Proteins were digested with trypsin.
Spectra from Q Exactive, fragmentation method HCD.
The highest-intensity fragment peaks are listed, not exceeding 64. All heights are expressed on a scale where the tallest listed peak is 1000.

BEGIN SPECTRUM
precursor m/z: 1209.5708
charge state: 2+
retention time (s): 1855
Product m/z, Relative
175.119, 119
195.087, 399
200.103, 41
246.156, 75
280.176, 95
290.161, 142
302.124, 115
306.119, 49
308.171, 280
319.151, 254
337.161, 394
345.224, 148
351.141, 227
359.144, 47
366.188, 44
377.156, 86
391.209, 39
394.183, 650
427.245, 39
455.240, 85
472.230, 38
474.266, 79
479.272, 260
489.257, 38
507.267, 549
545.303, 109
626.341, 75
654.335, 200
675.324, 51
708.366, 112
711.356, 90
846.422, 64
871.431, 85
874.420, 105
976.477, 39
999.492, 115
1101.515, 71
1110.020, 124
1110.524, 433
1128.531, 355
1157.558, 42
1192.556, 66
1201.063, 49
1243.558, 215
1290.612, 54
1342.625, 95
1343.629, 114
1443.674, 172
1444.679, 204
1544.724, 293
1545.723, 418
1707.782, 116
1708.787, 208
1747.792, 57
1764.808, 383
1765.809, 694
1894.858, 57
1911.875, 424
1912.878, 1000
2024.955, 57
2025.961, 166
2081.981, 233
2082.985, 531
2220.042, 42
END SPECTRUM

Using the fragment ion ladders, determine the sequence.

From precursor m/z 1209.5708 and charge 2+, the neutral mass comes to 2417.127 Da.

y series, reading in from the C-terminus, initial value water plus a proton (19.018):
y1 175.119: +156.101 = R
y2 246.156: +71.037 = A
y3 345.224: +99.068 = V
y4 474.266: +129.042 = E
y5 545.303: +71.037 = A
y6 708.366: +163.063 = Y
y7 871.431: +163.065 = Y
y8 999.492: +128.061 = Q
y9 1128.531: +129.039 = E
y10 1243.558: +115.027 = D
y11 1342.625: +99.067 = V
y12 1443.674: +101.049 = T
y13 1544.724: +101.050 = T
y14 1707.782: +163.058 = Y
y15 1764.808: +57.026 = G
y16 1911.875: +147.067 = F
y17 2024.955: +113.080 = L/I
y18 2081.981: +57.026 = G
How far from the last y ion to MH+? 336.15 = a stretch that the mass alone does not identify

b series from the N-terminal end, starting value H+ (1.007):
b2 200.103: +199.096 = possibly A + Q (order not shown)
b3 337.161: +137.058 = H
b4 394.183: +57.022 = G
b5 507.267: +113.084 = L/I
b6 654.335: +147.068 = F
b7 711.356: +57.021 = G
b8 874.420: +163.064 = Y
b ion 1290.612: +416.192 = a stretch that the mass alone does not identify

Putting the steps together: <gap 199.096>HGLFGYTTVDEQYYAEVAR. This is not a full sequence. Leu and Ile weigh the same, so both are written L.

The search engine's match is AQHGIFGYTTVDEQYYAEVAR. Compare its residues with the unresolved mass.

AQ accounts for the 199.096 gap (calc. 199.096).
The whole peptide comes to 2417.129 Da, against 2417.127 measured.

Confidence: almost certain, 99%
What each peak is:
mz,ion
175.119,y1+
195.087,HG internal
200.103,b2+
246.156,y2+
308.171,HGI internal
319.151,b3-H2O+
337.161,b3+
345.224,y3+
366.188,a4+
377.156,b4-NH3+
394.183,b4+
455.240,HGIF internal
474.266,y4+
479.272,a5+
489.257,b5-H2O+
507.267,b5+
545.303,y5+
626.341,a6+
654.335,b6+
708.366,y6+
711.356,b7+
846.422,a8+
871.431,y7+
874.420,b8+
999.492,y8+
1101.515,y19-NH3++
1110.020,y19++
1110.524,y9-H2O+
1128.531,y9+
1201.063,precursor-NH3++
1243.558,y10+
1290.612,b12+
1342.625,y11+
1343.629,y11+ 13C
1443.674,y12+
1444.679,y12+ 13C
1544.724,y13+
1545.723,y13+ 13C
1707.782,y14+
1708.787,y14+ 13C
1747.792,y15-NH3+
1764.808,y15+
1765.809,y15+ 13C
1894.858,y16-NH3+
1911.875,y16+
2024.955,y17+
2081.981,y18+
2082.985,y18+ 13C